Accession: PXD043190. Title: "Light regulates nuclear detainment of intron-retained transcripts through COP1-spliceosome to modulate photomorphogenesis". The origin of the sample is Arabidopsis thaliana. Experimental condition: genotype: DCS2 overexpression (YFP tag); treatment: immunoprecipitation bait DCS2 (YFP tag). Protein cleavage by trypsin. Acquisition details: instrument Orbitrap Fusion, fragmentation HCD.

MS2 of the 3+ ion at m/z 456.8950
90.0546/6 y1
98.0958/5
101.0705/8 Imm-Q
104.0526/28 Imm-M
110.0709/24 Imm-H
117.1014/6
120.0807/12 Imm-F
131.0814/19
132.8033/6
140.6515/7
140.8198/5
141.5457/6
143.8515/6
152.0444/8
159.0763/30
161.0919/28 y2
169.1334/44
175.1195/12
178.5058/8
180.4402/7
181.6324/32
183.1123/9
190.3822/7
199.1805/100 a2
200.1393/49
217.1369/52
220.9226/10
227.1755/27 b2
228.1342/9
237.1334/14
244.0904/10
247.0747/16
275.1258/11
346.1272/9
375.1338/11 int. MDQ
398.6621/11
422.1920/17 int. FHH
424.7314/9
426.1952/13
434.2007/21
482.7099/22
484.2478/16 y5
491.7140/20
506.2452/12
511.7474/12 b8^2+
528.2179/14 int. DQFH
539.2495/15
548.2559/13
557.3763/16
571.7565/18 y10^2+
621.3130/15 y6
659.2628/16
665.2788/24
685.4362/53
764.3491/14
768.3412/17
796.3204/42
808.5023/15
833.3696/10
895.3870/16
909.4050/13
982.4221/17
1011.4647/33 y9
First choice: ILMDQFHHVSAA, tentative, 50%; or LLMDQFHHVSAA, tentative, 50%
Leucine and isoleucine cannot be told apart here.